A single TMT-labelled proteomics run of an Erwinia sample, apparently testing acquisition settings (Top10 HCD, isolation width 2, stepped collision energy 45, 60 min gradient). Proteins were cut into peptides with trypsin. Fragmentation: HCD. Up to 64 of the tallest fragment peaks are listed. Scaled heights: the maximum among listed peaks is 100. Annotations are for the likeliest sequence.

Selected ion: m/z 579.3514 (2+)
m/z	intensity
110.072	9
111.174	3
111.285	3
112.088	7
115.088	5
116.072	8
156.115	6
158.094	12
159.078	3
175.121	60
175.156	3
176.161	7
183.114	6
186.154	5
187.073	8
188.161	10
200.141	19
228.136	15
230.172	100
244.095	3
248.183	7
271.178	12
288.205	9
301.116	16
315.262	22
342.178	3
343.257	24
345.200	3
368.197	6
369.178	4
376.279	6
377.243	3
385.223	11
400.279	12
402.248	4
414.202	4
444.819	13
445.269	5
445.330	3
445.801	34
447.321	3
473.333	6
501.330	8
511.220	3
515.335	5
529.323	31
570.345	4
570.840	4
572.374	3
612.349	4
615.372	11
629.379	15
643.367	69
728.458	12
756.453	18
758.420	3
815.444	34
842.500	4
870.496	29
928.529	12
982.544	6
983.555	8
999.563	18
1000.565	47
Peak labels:
mz,ion
230.172,whole tag
643.367,b4+
175.121,y1+
815.444,y7+
529.323,b3+
870.496,b6+
343.257,b1+
315.262,a1+
200.141,NI-CO internal
756.453,b5+
301.116,GEN internal
228.136,NI internal
629.379,y5+
400.279,b2+
158.094,y1-NH3+
271.178,y2-NH3+
728.458,a5+
385.223,y3-NH3+
615.372,a4+
288.205,y2+
501.330,a3+
187.073,GE internal
112.088,imm R-NH3
515.335,y4+
402.248,y3+
570.840,parent-NH3++
842.500,a6+
414.202,GENI internal
570.345,parent-H2O++
612.349,y5-NH3+
244.095,EN internal
159.078,GE-CO internal
758.420,y6+
342.178,NIN internal
Peptide: [TMT6plex]-IGENINIR
Reliability: firm
Calculated monoisotopic mass: 1156.6767 Da; Error: +10.0 ppm; Matched intensity: 70%; Order taken from the database: none